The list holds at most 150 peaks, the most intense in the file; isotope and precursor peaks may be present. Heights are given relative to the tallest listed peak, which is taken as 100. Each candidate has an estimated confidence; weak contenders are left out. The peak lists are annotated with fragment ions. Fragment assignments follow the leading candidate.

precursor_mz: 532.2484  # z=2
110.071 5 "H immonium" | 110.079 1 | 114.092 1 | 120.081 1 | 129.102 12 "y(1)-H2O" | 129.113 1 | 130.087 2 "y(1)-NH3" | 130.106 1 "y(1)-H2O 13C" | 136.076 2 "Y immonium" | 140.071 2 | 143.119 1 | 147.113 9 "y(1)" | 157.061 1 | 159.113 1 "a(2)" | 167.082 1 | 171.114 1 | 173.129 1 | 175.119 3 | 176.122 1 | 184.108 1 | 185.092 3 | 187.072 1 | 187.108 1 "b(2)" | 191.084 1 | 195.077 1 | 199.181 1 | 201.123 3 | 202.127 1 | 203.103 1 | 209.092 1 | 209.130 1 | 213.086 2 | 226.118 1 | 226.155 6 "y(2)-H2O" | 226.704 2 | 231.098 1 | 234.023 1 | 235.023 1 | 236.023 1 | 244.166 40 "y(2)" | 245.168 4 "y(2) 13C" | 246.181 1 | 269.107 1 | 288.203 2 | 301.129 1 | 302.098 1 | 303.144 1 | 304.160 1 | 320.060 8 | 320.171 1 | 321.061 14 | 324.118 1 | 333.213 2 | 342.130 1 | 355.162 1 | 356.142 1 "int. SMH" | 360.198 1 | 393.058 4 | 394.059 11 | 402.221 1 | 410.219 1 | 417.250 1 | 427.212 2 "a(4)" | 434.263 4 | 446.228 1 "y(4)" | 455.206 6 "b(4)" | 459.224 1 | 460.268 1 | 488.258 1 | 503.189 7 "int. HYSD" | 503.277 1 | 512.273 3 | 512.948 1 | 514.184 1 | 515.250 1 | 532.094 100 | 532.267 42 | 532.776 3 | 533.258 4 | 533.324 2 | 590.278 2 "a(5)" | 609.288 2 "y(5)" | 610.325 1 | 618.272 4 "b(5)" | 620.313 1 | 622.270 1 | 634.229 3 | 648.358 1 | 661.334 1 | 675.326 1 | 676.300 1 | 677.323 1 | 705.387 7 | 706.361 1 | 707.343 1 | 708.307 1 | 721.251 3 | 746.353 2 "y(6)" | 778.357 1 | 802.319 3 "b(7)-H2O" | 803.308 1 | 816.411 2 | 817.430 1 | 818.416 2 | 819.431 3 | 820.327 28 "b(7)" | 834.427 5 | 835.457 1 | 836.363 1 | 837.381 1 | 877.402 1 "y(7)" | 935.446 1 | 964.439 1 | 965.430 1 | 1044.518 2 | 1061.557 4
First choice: VSMHYSDPK (0.99)
Formula: C46H70N12O15S | Calculated mass: 1062.4804 Da | Mass error: +1.7 ppm | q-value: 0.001 | Protein's organism: Homo sapiens | Precursor neutral mass: 1062.482 Da

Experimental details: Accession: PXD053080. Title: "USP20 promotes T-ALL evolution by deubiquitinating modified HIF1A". Taxon: Homo sapiens. Sample conditions: material: cell lysate immunoprecipitate; genotype: USP20-Flag overexpression; treatment: control IgG pull-down. The proteins were cleaved with trypsin. The measurements were made on Orbitrap Exploris 480. Fragment m/z values are singly charged equivalents where a charge could be assigned, and as recorded otherwise.